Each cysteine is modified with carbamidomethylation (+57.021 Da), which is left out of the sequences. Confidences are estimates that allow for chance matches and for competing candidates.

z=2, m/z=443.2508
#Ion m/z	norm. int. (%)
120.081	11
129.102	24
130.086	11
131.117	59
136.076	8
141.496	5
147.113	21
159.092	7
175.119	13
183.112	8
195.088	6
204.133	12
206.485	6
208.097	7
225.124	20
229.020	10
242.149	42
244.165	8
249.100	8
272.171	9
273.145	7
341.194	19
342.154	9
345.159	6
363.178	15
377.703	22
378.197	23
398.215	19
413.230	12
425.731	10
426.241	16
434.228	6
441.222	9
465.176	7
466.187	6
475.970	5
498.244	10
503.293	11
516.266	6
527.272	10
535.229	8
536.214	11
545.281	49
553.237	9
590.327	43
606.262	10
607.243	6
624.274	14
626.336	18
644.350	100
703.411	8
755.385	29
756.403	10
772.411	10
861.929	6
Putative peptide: LQVFGHGK (0.99)
Mods: none; Molecular formula: C41H64N12O10; Precursor error: +0.2 ppm; Cleavage: one end was not made by the enzyme
Interpreted peaks: 120.081 [imm. F] | 129.102 [y(1)-H2O] | 130.086 [y(1)-NH3] | 147.113 [y(1)] | 195.088 [GH internal] | 204.133 [y(2)] | 225.124 [b(2)-NH3] | 242.149 [b(2)] | 273.145 [y(5)^2] | 341.194 [y(3)] | 342.154 [FGH internal] | 378.197 [y(7)-NH3^2] | 398.215 [y(4)] | 441.222 [VFGH internal] | 545.281 [y(5)] | 644.350 [y(6)] | 755.385 [y(7)-NH3] | 772.411 [y(7)]

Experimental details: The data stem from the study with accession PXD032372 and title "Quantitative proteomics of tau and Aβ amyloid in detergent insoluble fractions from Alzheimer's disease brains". Sample organism: Homo sapiens. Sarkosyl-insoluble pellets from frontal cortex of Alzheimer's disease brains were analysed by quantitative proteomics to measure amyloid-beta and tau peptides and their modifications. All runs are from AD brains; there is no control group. Sample details: material: frontal cortex; clinical group: Alzheimer's disease. Digest: trypsin. Peptides were fragmented with HCD and the spectra were recorded on Orbitrap Eclipse.